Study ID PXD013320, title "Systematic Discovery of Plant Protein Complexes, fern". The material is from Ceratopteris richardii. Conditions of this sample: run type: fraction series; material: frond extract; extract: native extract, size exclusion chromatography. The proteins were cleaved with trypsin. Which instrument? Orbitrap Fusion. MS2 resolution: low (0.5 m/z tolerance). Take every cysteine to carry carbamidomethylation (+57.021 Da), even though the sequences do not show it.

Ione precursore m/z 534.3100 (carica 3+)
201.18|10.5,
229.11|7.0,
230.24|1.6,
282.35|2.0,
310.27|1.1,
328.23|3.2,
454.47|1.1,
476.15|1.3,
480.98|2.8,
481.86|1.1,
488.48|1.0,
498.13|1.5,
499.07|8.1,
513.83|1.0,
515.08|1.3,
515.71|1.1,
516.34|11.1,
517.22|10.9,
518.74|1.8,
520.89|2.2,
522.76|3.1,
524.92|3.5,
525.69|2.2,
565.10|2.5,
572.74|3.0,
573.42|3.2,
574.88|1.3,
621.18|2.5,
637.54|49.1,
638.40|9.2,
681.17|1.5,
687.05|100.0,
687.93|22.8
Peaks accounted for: y8 2+ 480.98, y10 2+ 572.74, y11 2+ 637.54, y12 2+ 687.05, b2 229.11, b3 328.23, a2 201.18
Putative peptide: DLVEAIQTLETLKK [fairly high, 90%]
Molecular formula: C71H125N17O24 | Calculated monoisotopic mass: 1599.9083 Da | Mass error: -0.1 ppm | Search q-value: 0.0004 | Source protein: Plant heme peroxidase family profile domain-containing protein (KP509_09G055900, A0A8T2U0F1) | Position in protein: 162-175 | Protein's organism: Ceratopteris richardii | Measured neutral mass: 1599.908 Da | Stretches of unproven order: D1-L2, A5-I6, Q7-K14